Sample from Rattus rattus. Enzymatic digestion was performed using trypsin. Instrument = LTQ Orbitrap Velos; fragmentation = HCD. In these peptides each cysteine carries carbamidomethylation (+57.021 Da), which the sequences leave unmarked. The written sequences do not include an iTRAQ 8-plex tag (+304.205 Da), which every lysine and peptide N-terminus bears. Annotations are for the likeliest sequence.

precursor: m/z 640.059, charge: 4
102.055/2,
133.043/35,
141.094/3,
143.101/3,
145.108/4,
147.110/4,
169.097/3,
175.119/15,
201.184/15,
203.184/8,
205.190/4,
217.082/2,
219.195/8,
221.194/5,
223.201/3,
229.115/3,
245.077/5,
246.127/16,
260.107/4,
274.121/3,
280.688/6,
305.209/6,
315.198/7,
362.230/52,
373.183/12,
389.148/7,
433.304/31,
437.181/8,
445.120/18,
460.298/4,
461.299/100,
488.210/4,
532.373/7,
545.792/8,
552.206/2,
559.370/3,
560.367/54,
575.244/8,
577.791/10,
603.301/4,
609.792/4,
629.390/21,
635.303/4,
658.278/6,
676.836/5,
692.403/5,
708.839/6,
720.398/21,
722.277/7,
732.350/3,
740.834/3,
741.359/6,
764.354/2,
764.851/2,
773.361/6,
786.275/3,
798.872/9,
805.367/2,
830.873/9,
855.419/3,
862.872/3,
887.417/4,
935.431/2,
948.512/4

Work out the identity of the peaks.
{"y1+": 175.119, "y3+": 437.181, "y4+": 552.206, "y6+": 786.275, "y7++": 609.792, "y9++": 740.834, "y10++": 805.367, "y11++": 862.872, "b1+": 362.230, "b2+": 461.299, "b3+": 560.367, "b4+": 720.398, "b6+": 948.512, "y3-CH4SO+": 373.183, "y4-CH4SO+": 488.210, "y5-CH4SO+": 575.244, "y6-CH4SO+": 722.277, "y7-CH4SO++": 577.791, "y9-CH4SO++": 708.839, "y10-CH4SO++": 773.361, "y11-CH4SO++": 830.873, "a2+": 433.304, "a3+": 532.373, "a4+": 692.403, "DE-CO internal": 217.082, "ID internal": 229.115, "DE internal": 245.077, "CI-CO internal": 246.127, "VC internal": 260.107, "CI internal": 274.121, "CID internal": 389.148, "imm E": 102.055, "imm C(cam)": 133.043, "cleaved tag": 305.209}

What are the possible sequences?
GVVCIDEFDKM(+15.99)SDM(+15.99)DR (99%)

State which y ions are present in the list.
y1, y3, y4, y6, y7, y9, y10 and y11.

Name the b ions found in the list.
b1, b2, b3, b4 and b6.

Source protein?
DNA replication licensing factor MCM3 (Mcm3, D3ZFP4, Rattus norvegicus), residues 404 to 419; number of other genes with the same peptide: 1.